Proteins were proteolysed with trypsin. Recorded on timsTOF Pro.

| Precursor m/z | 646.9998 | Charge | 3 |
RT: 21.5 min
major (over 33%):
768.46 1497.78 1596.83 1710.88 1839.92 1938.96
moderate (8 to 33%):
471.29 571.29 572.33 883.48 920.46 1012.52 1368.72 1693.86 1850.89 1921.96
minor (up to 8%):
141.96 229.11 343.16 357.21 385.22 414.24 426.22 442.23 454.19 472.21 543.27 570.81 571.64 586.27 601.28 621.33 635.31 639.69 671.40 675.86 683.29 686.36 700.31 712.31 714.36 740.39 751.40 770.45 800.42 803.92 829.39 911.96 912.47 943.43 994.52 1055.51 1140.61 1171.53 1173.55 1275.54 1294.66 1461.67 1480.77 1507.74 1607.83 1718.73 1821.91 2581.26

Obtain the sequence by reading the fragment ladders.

Precursor m/z = 646.9998, charge = 3+, neutral mass = 1937.978 Da.

The y series goes from the C-terminus, and its starting value is water plus a proton (19.018):
y ion 471.29: +452.27 = a stretch that the mass alone does not identify
y ion 572.33: +101.04 = T
y ion 671.40: +99.07 = V
y ion 768.46: +97.06 = P
y ion 883.48: +115.02 = D
y ion 1012.52: +129.04 = E
y ion 1140.61: +128.09 = K
y ion 1368.72: +228.11 = a mass that would fit D + L/I, or E + V, or M + P
y ion 1497.78: +129.06 = E
y ion 1596.83: +99.05 = V
y ion 1710.88: +114.05 = N
y ion 1839.92: +129.04 = E
Remainder from the last y ion to MH+: 99.06 = V

For the b series, read from the N-terminus and start from a proton (1.007):
b2 229.11: +228.10 = a mass that would fit D + L/I, or E + V, or M + P, or N + N
b3 343.16: +114.05 = N
b4 442.23: +99.07 = V
b6 700.31: +258.08 = a mass that would fit E + E
b ion 1171.53: +471.22 = a stretch that the mass alone does not identify

The complement of y 1368.72 lies 129.04 from b 700.31: E
The complement of y 1140.61 lies 99.07 from b 700.31: V

The steps fix VENVEEVKEDPVT[gap 452.27], where a mass stands for residues that they leave open.

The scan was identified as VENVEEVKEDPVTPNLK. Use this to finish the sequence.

452.27 = PNLK (calculated 452.275)
Peptide mass: 1937.995 Da (calculated).

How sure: almost certain
Labelled peaks:
b2+: 229.11
b3+: 343.16
y3-NH3+: 357.21
b4+: 442.23
y4+: 471.29
y10++: 570.81
y5+: 572.33
b10++: 586.27
y6+: 671.40
y12-H2O++: 675.86
b6-NH3+: 683.29
b6+: 700.31
y13-H2O++: 740.39
y7+: 768.46
y8+: 883.48
y16-NH3++: 911.96
y16-NH3++ M+1: 912.47
y16++: 920.46
y9-H2O+: 994.52
y9+: 1012.52
y10+: 1140.61
b10+: 1171.53
y12+: 1368.72
y13+: 1497.78
y14+: 1596.83
y15-NH3+: 1693.86
y15+: 1710.88
y16-H2O+: 1821.91
y16+: 1839.92